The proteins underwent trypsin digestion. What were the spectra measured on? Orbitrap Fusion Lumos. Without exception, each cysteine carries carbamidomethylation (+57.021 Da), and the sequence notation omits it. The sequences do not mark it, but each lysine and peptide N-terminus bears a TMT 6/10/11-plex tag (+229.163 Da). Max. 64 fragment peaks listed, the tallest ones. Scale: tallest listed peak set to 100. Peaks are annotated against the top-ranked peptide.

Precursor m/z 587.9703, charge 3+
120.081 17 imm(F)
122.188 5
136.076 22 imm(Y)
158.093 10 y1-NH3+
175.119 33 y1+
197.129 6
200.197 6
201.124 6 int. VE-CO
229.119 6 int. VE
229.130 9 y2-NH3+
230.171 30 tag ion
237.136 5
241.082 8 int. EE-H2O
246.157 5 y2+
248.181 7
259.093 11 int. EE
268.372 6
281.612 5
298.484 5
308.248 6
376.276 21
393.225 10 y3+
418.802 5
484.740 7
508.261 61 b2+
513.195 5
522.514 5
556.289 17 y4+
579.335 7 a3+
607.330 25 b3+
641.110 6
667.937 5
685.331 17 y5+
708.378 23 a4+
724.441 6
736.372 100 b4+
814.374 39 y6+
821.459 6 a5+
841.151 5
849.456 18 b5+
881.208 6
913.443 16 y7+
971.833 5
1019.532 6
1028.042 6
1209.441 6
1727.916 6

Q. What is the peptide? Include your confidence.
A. YDVEIVEEYFAR (confident)

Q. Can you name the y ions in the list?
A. y1, y2, y3, y4, y5, y6 and y7.

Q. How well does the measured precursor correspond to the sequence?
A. The calculated m/z comes out at 587.9681, for an error of +3.8 ppm.